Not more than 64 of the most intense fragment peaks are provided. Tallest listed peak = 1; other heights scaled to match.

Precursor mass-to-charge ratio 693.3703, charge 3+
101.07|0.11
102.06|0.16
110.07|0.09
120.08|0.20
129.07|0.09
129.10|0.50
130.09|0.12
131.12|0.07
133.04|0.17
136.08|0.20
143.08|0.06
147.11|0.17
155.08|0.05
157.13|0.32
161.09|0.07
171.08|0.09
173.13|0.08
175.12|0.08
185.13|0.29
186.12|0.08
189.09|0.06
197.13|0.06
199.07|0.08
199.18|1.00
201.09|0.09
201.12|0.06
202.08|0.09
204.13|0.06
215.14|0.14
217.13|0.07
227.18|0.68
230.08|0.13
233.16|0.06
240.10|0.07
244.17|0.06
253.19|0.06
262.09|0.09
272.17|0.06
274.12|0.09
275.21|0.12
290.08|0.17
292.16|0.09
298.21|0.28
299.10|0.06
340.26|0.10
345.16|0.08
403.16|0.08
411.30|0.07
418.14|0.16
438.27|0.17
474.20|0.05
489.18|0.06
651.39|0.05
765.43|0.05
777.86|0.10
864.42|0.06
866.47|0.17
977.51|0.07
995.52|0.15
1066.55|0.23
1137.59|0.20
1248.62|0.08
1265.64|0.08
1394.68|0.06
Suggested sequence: ILLAIC[Carbamidomethyl]EQAAETNNVYKK (confidence 99%)
Elemental formula: C91H152N24O29S
Intensity explained: 76%
Protein: Serine-protein kinase ATM (ATM, Q13315)
Location: 1418-1435
Taxon: Homo sapiens
Order not shown by the fragments: N14-V15
Marked peaks: y1 147.11; y2 275.21; y3 438.27; y5 651.39; y6 765.43; y7 866.47; y8 995.52; y9 1066.55; y10 1137.59; y11 1265.64; y12 1394.68; y13++ 777.86; b2 227.18; b3 340.26; b4 411.30; y1-H2O 129.10; y1-NH3 130.09; y8-H2O 977.51; y11-NH3 1248.62; a2 199.18; internal-AA 143.08; internal-LA-CO 157.13; internal-LA 185.13; internal-AE 201.09; internal-C[Carbamidomethyl]E-CO 262.09; internal-IC[Carbamidomethyl] 274.12; internal-C[Carbamidomethyl]E 290.08; internal-YK 292.16; internal-LLA 298.21; internal-AIC[Carbamidomethyl] 345.16; internal-IC[Carbamidomethyl]E 403.16; internal-C[Carbamidomethyl]EQ 418.14; internal-AIC[Carbamidomethyl]E 474.20; internal-C[Carbamidomethyl]EQA 489.18; immonium Q 101.07; immonium E 102.06; immonium C(cam) 133.04; immonium Y 136.08

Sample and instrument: This sample is of Homo sapiens origin. Digestion of the proteins employed trypsin. For these spectra the fragmentation method was HCD.